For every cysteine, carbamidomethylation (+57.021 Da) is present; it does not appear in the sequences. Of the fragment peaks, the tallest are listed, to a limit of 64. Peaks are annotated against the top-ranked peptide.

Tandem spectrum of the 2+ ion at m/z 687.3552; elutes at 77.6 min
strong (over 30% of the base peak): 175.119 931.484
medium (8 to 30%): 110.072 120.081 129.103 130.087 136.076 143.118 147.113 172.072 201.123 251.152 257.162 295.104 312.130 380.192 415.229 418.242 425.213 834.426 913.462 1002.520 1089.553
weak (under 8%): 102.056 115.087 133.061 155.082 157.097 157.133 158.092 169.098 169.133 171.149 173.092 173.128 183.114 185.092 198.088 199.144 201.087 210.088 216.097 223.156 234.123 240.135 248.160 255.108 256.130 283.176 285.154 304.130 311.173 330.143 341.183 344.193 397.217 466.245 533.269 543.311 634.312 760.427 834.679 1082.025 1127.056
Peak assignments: 175.119 is y1 | 418.242 is y3 | 533.269 is y4 | 634.312 is y5 | 834.426 is y7 | 931.484 is y8 | 466.245 is y8++ | 1002.520 is y9 | 1089.553 is y10 | 172.072 is b3 | 285.154 is b4 | 158.092 is y1-NH3 | 913.462 is y8-H2O | 425.213 is b6-H2O | 257.162 is a4 | 157.097 is internal-PS-CO | 169.098 is internal-AP | 173.128 is internal-LS-CO | 183.114 is internal-LS-H2O | 185.092 is internal-PS | 201.123 is internal-LS | 256.130 is internal-SAP
Call: GGGLSAPSLTDKDR
Est. probability: 99%
Elemental formula: C56H96N18O22; Calculated mass: 1372.6947 Da; Precursor mass error: +0.9 ppm; Explained intensity: 51%; Bonds covered: 9 of 13; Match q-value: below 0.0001; Protein: Pyruvate kinase (pyk, A0ABR4RAY0); Species: Bordetella bronchiseptica; Precursor neutral mass: 1372.696 Da

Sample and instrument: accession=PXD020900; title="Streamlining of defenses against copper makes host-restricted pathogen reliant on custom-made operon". The material is from Bordetella bronchiseptica. Sample conditions: material: cells; medium: Stainer-Scholte medium. Digestion: trypsin. Instrument for these spectra: Q Exactive.